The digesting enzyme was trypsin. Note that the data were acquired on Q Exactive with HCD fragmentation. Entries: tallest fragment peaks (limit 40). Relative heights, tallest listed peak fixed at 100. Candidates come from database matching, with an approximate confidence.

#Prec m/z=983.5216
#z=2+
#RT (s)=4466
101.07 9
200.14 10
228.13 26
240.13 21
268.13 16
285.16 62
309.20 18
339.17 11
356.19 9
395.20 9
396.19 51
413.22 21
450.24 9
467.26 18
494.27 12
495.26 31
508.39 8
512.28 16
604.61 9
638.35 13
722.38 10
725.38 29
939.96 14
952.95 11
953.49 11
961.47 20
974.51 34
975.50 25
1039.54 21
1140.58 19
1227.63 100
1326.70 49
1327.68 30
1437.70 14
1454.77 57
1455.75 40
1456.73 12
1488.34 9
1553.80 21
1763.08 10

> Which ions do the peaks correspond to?
1227.63 → y(12)
285.16 → b(3)
1454.77 → y(14)
396.19 → b(4)-17
1326.70 → y(13)
974.51 → parent-18^2
495.26 → b(5)-17
725.38 → y(7)
228.13 → int(VQ)
413.22 → b(4)
1553.80 → y(15)
1039.54 → y(10)
1140.58 → y(11)
309.20 → y(3)
512.28 → b(5)
268.13 → b(3)-17
1437.70 → y(14)-17
638.35 → y(6)
494.27 → b(5)-18
722.38 → b(7)-17
200.14 → int(VQ-28)
395.20 → b(4)-18
101.07 → a(1)
356.19 → int(QVQ)

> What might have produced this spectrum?
QGVQVQVSTSNISSLEGAR(+6), 99%